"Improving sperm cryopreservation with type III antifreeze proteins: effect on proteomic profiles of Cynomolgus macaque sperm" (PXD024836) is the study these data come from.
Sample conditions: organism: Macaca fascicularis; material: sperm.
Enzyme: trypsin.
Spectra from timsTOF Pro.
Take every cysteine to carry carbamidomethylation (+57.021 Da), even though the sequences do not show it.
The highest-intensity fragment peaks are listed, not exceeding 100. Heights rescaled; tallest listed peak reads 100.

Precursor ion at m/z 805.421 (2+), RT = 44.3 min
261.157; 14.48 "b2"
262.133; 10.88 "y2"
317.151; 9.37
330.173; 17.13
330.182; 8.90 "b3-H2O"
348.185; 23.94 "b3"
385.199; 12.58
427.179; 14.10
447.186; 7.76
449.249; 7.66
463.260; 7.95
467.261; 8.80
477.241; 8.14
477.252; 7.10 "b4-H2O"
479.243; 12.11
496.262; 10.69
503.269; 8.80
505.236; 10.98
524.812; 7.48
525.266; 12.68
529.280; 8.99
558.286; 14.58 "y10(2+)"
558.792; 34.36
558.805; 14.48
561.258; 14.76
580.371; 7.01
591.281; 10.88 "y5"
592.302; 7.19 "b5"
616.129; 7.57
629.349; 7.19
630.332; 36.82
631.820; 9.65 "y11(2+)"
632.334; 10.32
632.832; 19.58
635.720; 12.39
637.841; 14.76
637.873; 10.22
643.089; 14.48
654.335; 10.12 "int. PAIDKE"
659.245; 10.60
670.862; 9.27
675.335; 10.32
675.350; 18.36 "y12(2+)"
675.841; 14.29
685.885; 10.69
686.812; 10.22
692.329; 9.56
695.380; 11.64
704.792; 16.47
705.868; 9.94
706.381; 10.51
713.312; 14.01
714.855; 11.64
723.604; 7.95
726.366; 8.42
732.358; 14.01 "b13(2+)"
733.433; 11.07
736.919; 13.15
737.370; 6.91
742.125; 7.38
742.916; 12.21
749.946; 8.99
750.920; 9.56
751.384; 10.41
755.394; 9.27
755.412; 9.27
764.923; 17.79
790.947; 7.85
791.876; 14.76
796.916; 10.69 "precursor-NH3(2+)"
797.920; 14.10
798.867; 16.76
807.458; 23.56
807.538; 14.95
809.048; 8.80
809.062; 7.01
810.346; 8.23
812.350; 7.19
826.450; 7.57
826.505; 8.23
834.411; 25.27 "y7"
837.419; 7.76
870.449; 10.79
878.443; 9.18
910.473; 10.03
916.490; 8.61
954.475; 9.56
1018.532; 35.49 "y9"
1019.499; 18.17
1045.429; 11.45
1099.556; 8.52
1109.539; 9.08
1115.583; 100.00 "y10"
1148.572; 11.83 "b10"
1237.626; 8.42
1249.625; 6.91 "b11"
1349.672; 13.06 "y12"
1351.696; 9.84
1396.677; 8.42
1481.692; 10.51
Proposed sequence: IFSFPAIDKETVDK - 0.90
Formula: C75H116N16O23 | Theoretical neutral mass: 1608.8399 Da | Share of listed intensity explained: 28% | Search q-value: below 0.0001 | Measured neutral mass: 1608.827 Da | Order not fixed by the main ion series: I1-F2, A6-I7, D8-K9